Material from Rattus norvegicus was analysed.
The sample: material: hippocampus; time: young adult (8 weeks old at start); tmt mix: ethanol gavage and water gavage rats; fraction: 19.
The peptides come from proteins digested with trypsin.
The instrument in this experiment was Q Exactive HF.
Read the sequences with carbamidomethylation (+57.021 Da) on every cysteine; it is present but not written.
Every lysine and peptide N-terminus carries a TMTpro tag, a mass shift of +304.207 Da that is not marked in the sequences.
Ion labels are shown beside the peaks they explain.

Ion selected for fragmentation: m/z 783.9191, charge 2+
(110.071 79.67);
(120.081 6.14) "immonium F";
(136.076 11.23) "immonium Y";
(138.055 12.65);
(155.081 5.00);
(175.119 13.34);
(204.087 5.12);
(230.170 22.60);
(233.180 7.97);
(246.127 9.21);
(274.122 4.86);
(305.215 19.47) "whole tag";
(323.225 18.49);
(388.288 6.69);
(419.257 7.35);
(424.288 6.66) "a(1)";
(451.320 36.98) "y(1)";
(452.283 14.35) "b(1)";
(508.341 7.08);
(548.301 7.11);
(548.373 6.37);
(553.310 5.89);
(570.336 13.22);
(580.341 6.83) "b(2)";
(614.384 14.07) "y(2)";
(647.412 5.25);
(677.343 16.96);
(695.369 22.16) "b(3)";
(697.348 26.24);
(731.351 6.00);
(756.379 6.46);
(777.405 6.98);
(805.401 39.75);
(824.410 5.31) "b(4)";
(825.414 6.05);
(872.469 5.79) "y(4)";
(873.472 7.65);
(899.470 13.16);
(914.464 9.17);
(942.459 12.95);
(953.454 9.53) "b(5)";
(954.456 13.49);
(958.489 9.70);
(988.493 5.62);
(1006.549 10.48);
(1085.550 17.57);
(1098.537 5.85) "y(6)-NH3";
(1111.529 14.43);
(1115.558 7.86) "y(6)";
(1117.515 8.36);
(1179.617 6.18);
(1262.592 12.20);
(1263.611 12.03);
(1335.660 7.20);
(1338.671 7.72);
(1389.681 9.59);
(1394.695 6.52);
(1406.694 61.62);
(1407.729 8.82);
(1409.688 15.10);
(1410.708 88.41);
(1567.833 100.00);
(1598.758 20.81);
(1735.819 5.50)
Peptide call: FQDEEYK
Probability: 99%
Molecular formula: C59[13C]14H109N11[15N]4O22
Monoisotopic mass: 1565.8223 Da
Share of listed intensity explained: 17%
Backbone bonds with an ion: 6 of 6
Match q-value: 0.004
Source protein: Synaptic vesicle glycoprotein 2B (Sv2b, Q63564)